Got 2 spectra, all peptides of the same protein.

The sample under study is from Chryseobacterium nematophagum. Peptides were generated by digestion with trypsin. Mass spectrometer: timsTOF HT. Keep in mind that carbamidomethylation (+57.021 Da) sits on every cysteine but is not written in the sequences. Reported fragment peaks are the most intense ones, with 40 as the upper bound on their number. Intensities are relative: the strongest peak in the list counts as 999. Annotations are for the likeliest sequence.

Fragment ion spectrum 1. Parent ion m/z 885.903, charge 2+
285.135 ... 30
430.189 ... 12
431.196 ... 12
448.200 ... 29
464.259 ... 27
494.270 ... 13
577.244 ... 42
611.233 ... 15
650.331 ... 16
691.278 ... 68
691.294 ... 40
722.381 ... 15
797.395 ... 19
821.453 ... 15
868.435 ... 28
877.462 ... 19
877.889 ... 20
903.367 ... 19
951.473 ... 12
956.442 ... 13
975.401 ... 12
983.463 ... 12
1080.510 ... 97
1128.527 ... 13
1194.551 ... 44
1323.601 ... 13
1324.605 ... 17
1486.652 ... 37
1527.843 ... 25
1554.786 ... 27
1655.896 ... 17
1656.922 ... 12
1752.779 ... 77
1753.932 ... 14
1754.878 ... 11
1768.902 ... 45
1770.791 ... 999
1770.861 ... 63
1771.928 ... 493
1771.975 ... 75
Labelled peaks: b2 at 285.135; b3-H2O at 430.189; b3 at 448.200; y4 at 464.259; b4 at 577.244; y6 at 650.331; b5 at 691.278; y7 at 797.395; y8 at 868.435; b7 at 903.367; y9 at 983.463; y10 at 1080.510; y11 at 1194.551; y12 at 1323.601; y12 13C at 1324.605; y13 at 1486.652; p at 1770.791
Likeliest peptide: HFYENPDAFADAFAR
Match confidence: high
Alternative assignments: none

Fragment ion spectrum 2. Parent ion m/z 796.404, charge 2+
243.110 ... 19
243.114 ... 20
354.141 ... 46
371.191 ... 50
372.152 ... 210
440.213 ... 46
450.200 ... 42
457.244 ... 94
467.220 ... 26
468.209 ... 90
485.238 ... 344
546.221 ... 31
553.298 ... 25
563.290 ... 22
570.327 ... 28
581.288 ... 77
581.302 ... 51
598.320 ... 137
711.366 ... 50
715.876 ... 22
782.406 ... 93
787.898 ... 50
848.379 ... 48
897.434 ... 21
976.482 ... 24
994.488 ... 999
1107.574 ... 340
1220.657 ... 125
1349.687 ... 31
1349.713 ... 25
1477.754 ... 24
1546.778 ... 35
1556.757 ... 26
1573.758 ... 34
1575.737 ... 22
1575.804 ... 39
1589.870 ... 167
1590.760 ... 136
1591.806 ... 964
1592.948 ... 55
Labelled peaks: b3 at 243.110; b4-H2O at 354.141; int GAEI at 371.191; b4 at 372.152; y8-H2O^2 at 440.213; a5 at 457.244; b5-H2O at 467.220; b5-NH3 at 468.209; b5 at 485.238; int PDAFD at 546.221; a6 at 570.327; b6-NH3 at 581.288; b6 at 598.320; y6 at 711.366; y7 at 782.406; p-NH3^2 at 787.898; y8 at 897.434; y9-H2O at 976.482; y9 at 994.488; y10 at 1107.574; y11 at 1220.657; y12 at 1349.687; y14 at 1477.754; p at 1591.806
Likeliest peptide: NGAEIIPDAFDSSKK
Match confidence: high
Alternative assignments: none

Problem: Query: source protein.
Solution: Catalase-peroxidase (katG, A0A3M7L902).

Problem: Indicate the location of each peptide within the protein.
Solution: NGAEIIPDAFDSSKK (377-391), HFYENPDAFADAFAR (415-429).

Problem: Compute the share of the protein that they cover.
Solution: 4% of the sequence (30 out of 759 residues).